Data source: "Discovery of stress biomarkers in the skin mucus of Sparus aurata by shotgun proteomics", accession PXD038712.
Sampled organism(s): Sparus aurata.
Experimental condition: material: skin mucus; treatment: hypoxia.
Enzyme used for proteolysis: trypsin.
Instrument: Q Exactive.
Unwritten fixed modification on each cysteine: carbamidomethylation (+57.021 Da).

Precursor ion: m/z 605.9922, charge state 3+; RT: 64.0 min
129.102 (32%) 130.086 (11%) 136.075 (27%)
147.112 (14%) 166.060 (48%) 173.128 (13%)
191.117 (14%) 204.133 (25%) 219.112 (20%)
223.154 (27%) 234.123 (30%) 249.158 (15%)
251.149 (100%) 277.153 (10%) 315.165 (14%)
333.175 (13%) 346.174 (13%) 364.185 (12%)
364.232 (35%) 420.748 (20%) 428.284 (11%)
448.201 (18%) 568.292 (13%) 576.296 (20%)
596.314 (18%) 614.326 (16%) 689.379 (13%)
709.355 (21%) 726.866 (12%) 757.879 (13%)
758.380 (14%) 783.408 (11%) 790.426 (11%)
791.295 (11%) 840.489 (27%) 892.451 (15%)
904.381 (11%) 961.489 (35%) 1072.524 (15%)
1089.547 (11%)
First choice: IHLYSIQGNTLKDEGK (confidence 99%)
PTMs: none; Elemental formula: C80H130N22O26; Monoisotopic mass: 1814.9527 Da; Precursor error: +1.2 ppm; Share of listed intensity explained: 67%; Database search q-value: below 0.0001; From protein: WD repeat domain 1 (WDR1, A0A671UFB5); Residues: 471-486; Species: Sparus aurata; Observed mass: 1814.955 Da
Ions assigned: 251.149 b2, 961.489 y9, 364.232 b3, 129.102 y1-18, 223.154 a2, 136.075 Y immonium, 204.133 y2, 576.296 y5, 596.314 b5-18, 448.201 y4, 614.326 b5, 249.158 internal LY-28, 1072.524 y10-17, 147.112 y1, 315.165 y3-18, 346.174 internal LYS-18, 333.175 y3, 689.379 y6, 568.292 y15^3, 726.866 y13^2, 364.185 internal LYS, 783.408 y14^2, 1089.547 y10, 790.426 y7, 130.086 y1-17, 277.153 internal LY